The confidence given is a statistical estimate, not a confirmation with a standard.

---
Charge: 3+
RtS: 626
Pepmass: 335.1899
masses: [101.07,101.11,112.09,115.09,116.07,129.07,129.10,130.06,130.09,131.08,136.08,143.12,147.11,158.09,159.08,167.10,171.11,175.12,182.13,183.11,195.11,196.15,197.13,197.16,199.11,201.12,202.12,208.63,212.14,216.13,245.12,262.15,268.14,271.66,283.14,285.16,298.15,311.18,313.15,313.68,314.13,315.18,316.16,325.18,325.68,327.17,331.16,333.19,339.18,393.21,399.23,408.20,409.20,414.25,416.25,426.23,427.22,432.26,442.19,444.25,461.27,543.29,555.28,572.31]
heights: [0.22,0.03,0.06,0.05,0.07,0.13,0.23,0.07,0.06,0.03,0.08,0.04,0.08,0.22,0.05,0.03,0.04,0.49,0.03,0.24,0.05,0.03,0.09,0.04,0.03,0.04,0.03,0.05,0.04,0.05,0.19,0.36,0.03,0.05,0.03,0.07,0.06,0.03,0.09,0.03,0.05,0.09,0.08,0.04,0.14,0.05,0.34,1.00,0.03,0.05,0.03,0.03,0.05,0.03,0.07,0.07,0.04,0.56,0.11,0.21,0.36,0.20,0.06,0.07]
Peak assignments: {"175.12": "y(1)", "262.15": "y(2)", "333.19": "y(3)", "167.10": "y(3)++", "432.26": "y(4)", "216.13": "b(2)", "331.16": "b(3)", "444.25": "b(4)", "572.31": "b(5)", "158.09": "y(1)-NH3", "245.12": "y(2)-NH3", "315.18": "y(3)-H2O", "316.16": "y(3)-NH3", "414.25": "y(4)-H2O", "543.29": "y(5)-NH3", "271.66": "y(5)-H2O++", "199.11": "b(2)-NH3", "313.15": "b(3)-H2O", "314.13": "b(3)-NH3", "426.23": "b(4)-H2O", "427.22": "b(4)-NH3", "555.28": "b(5)-NH3", "101.11": "a(1)", "416.25": "a(4)", "131.08": "int(AS-CO)", "143.12": "int(VA-CO)", "159.08": "int(AS)", "171.11": "int(VA)", "101.07": "Imm-Q", "112.09": "Imm-R-NH3"}
ID: KSDLQVASR
Reliability: 0.99
Modified residues: none
Calculated monoisotopic mass: 1002.5458 Da
Matched intensity: 66%
Bonds covered: 7 of 8
Protein match: Alpha-2-antiplasmin isoform X1 (LOC106581172, A0ABM3DLQ9)
Taxon: Salmo salar
Neutral mass: 1002.548 Da
Residues whose order the peaks leave open: K1-S2

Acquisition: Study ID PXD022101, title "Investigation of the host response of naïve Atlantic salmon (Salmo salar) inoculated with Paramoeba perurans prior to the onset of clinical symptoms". Species: Salmo salar. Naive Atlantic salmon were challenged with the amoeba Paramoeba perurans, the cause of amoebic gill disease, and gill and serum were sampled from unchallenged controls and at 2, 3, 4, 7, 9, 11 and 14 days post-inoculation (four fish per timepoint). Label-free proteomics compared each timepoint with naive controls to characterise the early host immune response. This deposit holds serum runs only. Recorded for this sample: material: blood serum. Cleaved with trypsin. Instrument = Q Exactive; fragmentation = HCD.